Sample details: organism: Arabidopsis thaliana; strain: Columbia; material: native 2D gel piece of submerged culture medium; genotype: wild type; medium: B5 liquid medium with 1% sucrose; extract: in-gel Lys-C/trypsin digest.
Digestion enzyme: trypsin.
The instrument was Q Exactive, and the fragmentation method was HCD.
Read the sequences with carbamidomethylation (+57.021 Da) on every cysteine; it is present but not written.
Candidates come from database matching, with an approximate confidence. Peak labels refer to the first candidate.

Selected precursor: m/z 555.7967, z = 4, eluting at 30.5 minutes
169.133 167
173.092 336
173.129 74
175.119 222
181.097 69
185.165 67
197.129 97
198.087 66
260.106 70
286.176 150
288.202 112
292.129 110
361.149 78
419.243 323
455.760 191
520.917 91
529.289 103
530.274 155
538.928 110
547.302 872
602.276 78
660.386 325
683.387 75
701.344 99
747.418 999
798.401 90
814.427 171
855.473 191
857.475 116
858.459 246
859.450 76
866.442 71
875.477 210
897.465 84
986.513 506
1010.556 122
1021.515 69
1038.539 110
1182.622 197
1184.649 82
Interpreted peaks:
* 175.119 = y1
* 288.202 = y2
* 419.243 = y3
* 547.302 = y4
* 660.386 = y5
* 747.418 = y6
* 875.477 = y7
* 1038.539 = y8
* 173.092 = b2
* 286.176 = b3
* 855.473 = b8
* 986.513 = b9
* 529.289 = y4-H2O
* 530.274 = y4-NH3
* 857.475 = y7-H2O
* 1021.515 = y8-NH3
* 169.133 = int PV-CO
* 197.129 = int PV
* 260.106 = int QM
* 292.129 = int YQ
Possible identities:
  TALVLYHGMPVYQSLQMLR (prob. 0.99)
Calculated mass: 2219.1595 Da
Backbone bonds with an ion: 12 of 18
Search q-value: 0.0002
Precursor neutral mass: 2219.158 Da